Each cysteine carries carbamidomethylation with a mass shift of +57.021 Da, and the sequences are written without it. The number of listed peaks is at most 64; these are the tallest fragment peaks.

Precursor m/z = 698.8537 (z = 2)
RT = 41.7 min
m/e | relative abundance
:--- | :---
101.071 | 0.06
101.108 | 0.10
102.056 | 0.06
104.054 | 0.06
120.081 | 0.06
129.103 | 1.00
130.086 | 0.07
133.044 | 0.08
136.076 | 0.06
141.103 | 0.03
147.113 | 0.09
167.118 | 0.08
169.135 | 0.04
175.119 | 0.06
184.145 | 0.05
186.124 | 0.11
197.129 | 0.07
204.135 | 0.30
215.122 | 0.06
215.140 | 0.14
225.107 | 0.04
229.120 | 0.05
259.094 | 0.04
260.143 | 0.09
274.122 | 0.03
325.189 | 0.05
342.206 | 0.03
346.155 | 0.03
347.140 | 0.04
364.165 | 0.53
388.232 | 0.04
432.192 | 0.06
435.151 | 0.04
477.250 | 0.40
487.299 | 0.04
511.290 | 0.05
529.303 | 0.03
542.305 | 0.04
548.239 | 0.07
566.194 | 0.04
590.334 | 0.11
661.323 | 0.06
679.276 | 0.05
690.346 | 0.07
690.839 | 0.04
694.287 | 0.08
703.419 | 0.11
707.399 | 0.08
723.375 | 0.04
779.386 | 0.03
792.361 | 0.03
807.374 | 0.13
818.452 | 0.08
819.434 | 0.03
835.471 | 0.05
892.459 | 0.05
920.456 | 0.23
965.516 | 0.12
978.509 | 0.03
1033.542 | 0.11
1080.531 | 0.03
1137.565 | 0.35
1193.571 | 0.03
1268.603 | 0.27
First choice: KMGDFDLILCGK, probability 99%
Chemical formula: C61H101N15O18S2; Monoisotopic mass: 1395.6890 Da; Intensity explained: 75%; Bond coverage: 11 of 11; Protein: Electron transfer flavoprotein small subunit (ANACAC_01351, B0MCQ9); Residues: 131-142; Protein's organism: Anaerostipes caccae; Order taken from the database: none
Ions assigned:
129.103 → y(1)-H2O
364.165 → y(3)
477.250 → y(4)
1137.565 → y(10)
204.135 → y(2)
1268.603 → y(11)
920.456 → b(8)
807.374 → b(7)
965.516 → y(8)
590.334 → y(5)
703.419 → y(6)
1033.542 → b(9)
186.124 → y(2)-H2O
101.108 → a(1)
147.113 → y(1)
260.143 → b(2)
694.287 → b(6)
818.452 → y(7)
133.044 → Imm-C(cam)
690.346 → p-NH3^2
130.086 → y(1)-NH3
104.054 → Imm-M
120.081 → Imm-F
432.192 → b(4)
892.459 → a(8)
229.120 → DL internal
435.151 → GDFD internal
347.140 → y(3)-NH3
1193.571 → b(10)
346.155 → y(3)-H2O
1080.531 → y(9)
274.122 → LC internal
342.206 → DLI internal

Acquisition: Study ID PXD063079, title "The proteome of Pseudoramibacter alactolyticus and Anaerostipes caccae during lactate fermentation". The study covers Anaerostipes caccae and Pseudoramibacter alactolyticus. Sample details: material: cells; time: mid-exponential phase. Proteins were proteolysed with trypsin. Mass spectrometer: Q Exactive. Fragmentation method: HCD.